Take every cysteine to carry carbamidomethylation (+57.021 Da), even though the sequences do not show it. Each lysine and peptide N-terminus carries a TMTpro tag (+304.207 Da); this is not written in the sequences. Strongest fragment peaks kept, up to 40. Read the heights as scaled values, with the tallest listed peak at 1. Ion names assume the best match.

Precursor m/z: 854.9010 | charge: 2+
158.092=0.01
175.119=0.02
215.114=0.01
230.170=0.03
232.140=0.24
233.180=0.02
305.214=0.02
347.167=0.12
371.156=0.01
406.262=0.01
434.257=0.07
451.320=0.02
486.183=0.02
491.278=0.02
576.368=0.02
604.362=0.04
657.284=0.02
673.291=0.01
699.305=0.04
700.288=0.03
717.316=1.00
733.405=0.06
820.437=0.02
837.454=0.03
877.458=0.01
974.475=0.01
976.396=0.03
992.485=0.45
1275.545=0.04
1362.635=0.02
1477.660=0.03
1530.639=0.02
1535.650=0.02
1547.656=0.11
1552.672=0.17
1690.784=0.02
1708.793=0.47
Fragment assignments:
y(1)	175.119
y(2)	232.140
y(3)	347.167
y(7)	717.316
y(10)	976.396
y(13)	1275.545
b(1)	434.257
b(2)	491.278
b(3)	604.362
b(4)	733.405
b(5)	820.437
b(6)	877.458
b(7)	992.485
b(11)	1362.635
b(12)	1477.660
y(1)-NH3	158.092
y(2)-NH3	215.114
y(7)-H2O	699.305
y(7)-NH3	700.288
b(7)-H2O	974.475
a(1)	406.262
a(3)	576.368
precursor	1708.793
internal DPGT	371.156
internal PGTDD	486.183
cleaved tag	305.214
Match: EGLESGDPGTDDGR
Match confidence: 0.99
Calculated monoisotopic mass: 1707.7872 Da
Explained intensity: 86%
Protein match: Aspartyl/asparaginyl beta-hydroxylase isoform X1 (ASPH, A0A9F2NPF5)
Position in protein: 525-538
Measured neutral mass: 1707.787 Da
Residues the ladder does not order: P8-D11

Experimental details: The sample was prepared from Python bivittatus. Experimental condition: material: heart ventricle tissue; mixed: pooled feeding timepoints (TMT multiplex). The proteins underwent trypsin digestion. Spectra were acquired on Q Exactive HF-X. Fragment m/z values are singly charged equivalents where a charge could be assigned, and as recorded otherwise.